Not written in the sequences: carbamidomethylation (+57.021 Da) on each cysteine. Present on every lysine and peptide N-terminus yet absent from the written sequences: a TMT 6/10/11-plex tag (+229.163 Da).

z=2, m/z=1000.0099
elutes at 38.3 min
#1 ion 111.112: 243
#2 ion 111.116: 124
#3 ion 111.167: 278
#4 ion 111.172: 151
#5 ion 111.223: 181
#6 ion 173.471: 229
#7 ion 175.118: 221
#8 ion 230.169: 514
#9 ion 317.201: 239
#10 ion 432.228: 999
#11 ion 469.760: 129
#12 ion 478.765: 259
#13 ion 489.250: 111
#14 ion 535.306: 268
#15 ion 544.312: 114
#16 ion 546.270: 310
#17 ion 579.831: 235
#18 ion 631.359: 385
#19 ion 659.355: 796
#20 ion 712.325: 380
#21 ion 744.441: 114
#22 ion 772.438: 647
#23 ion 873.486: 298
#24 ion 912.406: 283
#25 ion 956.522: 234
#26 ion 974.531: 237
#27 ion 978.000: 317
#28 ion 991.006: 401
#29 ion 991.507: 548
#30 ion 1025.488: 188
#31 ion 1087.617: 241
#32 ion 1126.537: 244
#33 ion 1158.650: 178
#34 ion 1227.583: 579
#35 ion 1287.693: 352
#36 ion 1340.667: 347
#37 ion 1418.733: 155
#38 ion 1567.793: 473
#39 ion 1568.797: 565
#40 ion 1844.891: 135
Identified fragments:
175.118 → y1
712.325 → y6
912.406 → y8
1025.488 → y9
1126.537 → y10
1227.583 → y11
1340.667 → y12
1567.793 → y15
317.201 → b1
432.228 → b2
489.250 → b3
546.270 → b4
659.355 → b5
772.438 → b6
873.486 → b7
974.531 → b8
1087.617 → b9
1158.650 → b10
1287.693 → b11
1418.733 → b12
956.522 → b8-H2O
631.359 → a5
744.441 → a6
991.006 → p-H2O++
230.169 → cleaved tag
991.507 → p-H2O++ isotope
1568.797 → y15 isotope
Call: SDGGLITTIAEMMFAGR
Estimated confidence: 99%
Monoisotopic mass: 1998.0117 Da
Precursor mass error: -3.2 ppm
Backbone bonds with an ion: 13 of 16
Source protein: Phosphoribosylformylglycinamidine synthase (CTHT_0031290, G0S4K1)
Precursor neutral mass: 1998.005 Da
Order not fixed by the main ion series: M13-G16

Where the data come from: Sampled organism(s): Thermochaetoides thermophila. Experimental condition: strain: CGMCC 3.17990; material: mycelium; medium: CCM medium; time: 3 days growth; temperature: 30, 50 and 55 °C mixed in one TMT set; fraction: 6. Cleavage enzyme: trypsin. The spectra come from Q Exactive Plus, and fragmentation was by HCD.